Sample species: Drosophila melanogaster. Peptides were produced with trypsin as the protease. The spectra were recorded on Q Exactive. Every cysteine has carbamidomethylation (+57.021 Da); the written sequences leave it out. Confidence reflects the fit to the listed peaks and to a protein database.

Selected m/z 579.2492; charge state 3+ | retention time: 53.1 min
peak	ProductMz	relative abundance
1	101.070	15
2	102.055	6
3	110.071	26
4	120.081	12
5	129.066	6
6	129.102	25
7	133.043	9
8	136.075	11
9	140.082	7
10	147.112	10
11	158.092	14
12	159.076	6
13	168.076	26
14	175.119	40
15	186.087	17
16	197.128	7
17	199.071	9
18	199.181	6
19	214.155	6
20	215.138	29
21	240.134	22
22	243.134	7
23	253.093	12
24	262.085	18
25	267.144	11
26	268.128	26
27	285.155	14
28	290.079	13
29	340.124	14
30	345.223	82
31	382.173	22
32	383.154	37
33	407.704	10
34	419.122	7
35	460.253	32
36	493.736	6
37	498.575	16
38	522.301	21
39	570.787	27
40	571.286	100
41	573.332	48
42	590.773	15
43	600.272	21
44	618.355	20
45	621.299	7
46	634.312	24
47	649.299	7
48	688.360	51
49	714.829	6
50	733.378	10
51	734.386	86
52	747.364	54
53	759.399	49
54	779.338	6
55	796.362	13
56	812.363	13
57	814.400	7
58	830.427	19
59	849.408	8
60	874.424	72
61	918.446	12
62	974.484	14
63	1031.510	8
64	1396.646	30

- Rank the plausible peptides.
  1) CEELMSHDPDYAIR (prob. 0.99)

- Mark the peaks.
  102.055 E immonium, 110.071 H immonium, 133.043 a1, 136.075 Y immonium, 158.092 y1-NH3, 175.119 y1, 262.085 a2, 290.079 b2, 419.122 b3, 493.736 y8²⁺, 522.301 y4, 714.829 y12-H2O²⁺, 734.386 y6, 849.408 y7

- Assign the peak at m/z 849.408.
  m/z 849.408 represents y7, namely the last 7 residues (DPDYAIR), charge 1+.

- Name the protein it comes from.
  CG9314 protein (CG9314, A0AMY5), residues 248 to 261 (other genes whose proteins hold it: 1).

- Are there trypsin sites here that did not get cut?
  It has none.